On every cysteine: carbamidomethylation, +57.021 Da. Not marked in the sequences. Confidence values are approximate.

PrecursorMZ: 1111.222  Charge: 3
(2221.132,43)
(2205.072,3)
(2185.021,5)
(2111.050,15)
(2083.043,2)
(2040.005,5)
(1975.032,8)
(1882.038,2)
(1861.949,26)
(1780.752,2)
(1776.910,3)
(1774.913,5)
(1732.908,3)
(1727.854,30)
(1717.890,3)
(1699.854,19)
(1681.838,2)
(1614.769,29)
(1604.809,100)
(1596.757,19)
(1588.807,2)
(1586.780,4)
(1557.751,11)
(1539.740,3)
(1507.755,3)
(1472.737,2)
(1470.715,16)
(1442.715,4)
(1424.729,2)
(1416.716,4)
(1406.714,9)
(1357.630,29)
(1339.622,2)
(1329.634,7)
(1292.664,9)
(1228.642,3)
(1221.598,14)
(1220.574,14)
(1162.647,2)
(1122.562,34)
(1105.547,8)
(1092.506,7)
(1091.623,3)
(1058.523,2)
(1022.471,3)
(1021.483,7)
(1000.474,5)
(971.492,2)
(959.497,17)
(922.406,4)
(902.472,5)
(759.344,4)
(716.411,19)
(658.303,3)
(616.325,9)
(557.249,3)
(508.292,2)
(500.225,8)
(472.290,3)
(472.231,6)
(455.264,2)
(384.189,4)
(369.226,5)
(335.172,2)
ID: AAGYHGTTYVAQHLSGLPTNAVYGGEPFPVTR
Certainty: 99%
Calculated monoisotopic mass: 3330.6422 Da
Matched intensity: 80%
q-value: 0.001
Source protein: L-Lysine-8-amino-7-oxononanoate aminotransferase (bioK, A0ABY3ZE00)
Taxon: Streptomyces rimosus
Order not fixed by the main ion series: A1-H5, G25-E26, P27-F28, P29-R32
Fragment matches:
- y15+, 1604.809
- y10+, 1122.562
- b17+, 1727.854
- b13+, 1357.630
- b16+, 1614.769
- y18+, 1861.949
- b16-H2O+, 1596.757
- a17+, 1699.854
- y6+, 716.411
- y9+, 959.497
- b14+, 1470.715
- b21+, 2111.050
- b12+, 1220.574
- b15+, 1557.751
- y12+, 1292.664
- y13+, 1406.714
- y19+, 1975.032
- b22++, 1105.547
- b5+, 500.225
- b10+, 1021.483
- b11+, 1092.506
- a13+, 1329.634
- a5+, 472.231
- y17+, 1774.913
- y8+, 902.472
- b20+, 2040.005
- a14+, 1442.715
- a16+, 1586.780
- y27++, 1416.716
- internal PTNA, 384.189
- b8+, 759.344
- b9+, 922.406
- y14+, 1507.755
- b15-H2O+, 1539.740
- y4+, 472.290
- b7+, 658.303
- y16+, 1717.890
- b6+, 557.249
- y4-NH3+, 455.264
- a21+, 2083.043
- b13-H2O+, 1339.622

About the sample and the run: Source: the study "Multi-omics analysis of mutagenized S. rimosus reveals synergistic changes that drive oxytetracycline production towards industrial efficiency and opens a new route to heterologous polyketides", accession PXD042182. Source organism: Streptomyces rimosus subsp. rimosus. Recorded for this sample: material: cells. Enzyme used for proteolysis: trypsin. The spectra were recorded on Q Exactive HF. These are deconvoluted peaks, so an ion of higher charge, the precursor included, can appear at its 1+ m/z.